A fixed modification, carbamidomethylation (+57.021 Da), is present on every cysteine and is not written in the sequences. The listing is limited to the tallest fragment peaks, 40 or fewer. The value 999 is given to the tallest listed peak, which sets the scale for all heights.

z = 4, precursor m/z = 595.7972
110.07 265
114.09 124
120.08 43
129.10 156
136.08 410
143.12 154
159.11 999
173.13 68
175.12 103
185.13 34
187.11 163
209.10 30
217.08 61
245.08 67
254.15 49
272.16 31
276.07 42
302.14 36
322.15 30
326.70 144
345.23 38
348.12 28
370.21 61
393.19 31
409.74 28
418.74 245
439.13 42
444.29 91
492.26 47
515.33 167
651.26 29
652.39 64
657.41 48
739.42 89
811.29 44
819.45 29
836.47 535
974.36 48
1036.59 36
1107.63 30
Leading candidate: SVDEYKDCYLASIPSHAVVAR
Certainty: confident, 99%
Not ruled out: none
Molecular formula: C104H162N28O34S
Matched intensity: 84%
Cleavages seen: 11 of 20
Observed mass: 2379.160 Da
Fragment assignments:
110.07 265 imm. H
114.09 124 n/a
120.08 43 n/a
129.10 156 n/a
136.08 410 imm. Y
143.12 154 n/a
159.11 999 a2
173.13 68 n/a
175.12 103 y1
185.13 34 internal-LA
187.11 163 b2
209.10 30 internal-HA
217.08 61 internal-DE-28
245.08 67 internal-DE
254.15 49 internal-LAS-18
272.16 31 internal-LAS
276.07 42 internal-DC
302.14 36 b3
322.15 30 internal-PSH
326.70 144 y6^2
345.23 38 y3
348.12 28 n/a
370.21 61 y7^2
393.19 31 internal-PSHA
409.74 28 y8-18^2
418.74 245 y8^2
439.13 42 internal-DCY
444.29 91 y4
492.26 47 internal-PSHAV
515.33 167 y5
651.26 29 n/a
652.39 64 y6
657.41 48 n/a
739.42 89 y7
811.29 44 n/a
819.45 29 y8-17
836.47 535 y8
974.36 48 n/a
1036.59 36 y10
1107.63 30 y11

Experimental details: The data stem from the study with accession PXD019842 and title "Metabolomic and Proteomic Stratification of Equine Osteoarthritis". The specimen is from Equus caballus. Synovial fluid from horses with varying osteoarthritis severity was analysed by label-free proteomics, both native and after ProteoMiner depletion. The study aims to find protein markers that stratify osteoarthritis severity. Conditions of this sample: material: synovial fluid; extract: native (no depletion). Digested with trypsin. MS used: Q Exactive.